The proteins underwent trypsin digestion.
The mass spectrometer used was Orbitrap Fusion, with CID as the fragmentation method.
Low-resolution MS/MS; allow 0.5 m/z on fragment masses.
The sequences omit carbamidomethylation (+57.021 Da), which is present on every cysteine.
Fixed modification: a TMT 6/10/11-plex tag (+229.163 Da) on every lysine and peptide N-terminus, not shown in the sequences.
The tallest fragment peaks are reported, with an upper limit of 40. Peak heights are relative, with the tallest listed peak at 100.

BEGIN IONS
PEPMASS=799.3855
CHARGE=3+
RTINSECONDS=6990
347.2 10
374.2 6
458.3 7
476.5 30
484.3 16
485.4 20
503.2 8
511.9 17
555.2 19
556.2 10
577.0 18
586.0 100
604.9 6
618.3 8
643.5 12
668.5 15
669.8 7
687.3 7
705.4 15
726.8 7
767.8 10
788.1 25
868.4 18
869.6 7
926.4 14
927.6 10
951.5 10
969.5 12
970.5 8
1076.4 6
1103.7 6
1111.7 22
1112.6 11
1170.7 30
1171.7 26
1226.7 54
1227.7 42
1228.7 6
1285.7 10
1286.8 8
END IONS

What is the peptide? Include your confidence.
IDCSYTAADPFEELAHTAR
Confidence: secure, 99%

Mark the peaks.
y3+ (347.2) | y4+ (484.3) | y5+ (555.2) | y6+ (668.5) | y8+ (926.4) | y10+ (1170.7) | y10++ (586.0) | y11+ (1285.7) | y11++ (643.5) | b2+ (458.3) | b3+ (618.3) | b4+ (705.4) | b5+ (868.4) | b6+ (969.5) | b6++ (485.4) | b9+ (1226.7) | b17++ (1076.4) | y10-H2O++ (577.0) | y12-H2O++ (669.8) | b4-H2O+ (687.3) | b6-H2O+ (951.5) | b9-H2O++ (604.9) | b11-H2O++ (726.8) | b8+ or b18++ (1111.7) | b5+ isotope (869.6) | y8+ isotope (927.6) | b6+ isotope (970.5) | y10+ isotope (1171.7) | b9+ isotope (1227.7) | y11+ isotope (1286.8)

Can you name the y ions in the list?
y3, y4, y5, y6, y8, y10 and y11.

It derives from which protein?
Non-specific serine/threonine protein kinase (PAPYR_10466, A0ABQ8UD23), residues 2218 to 2236.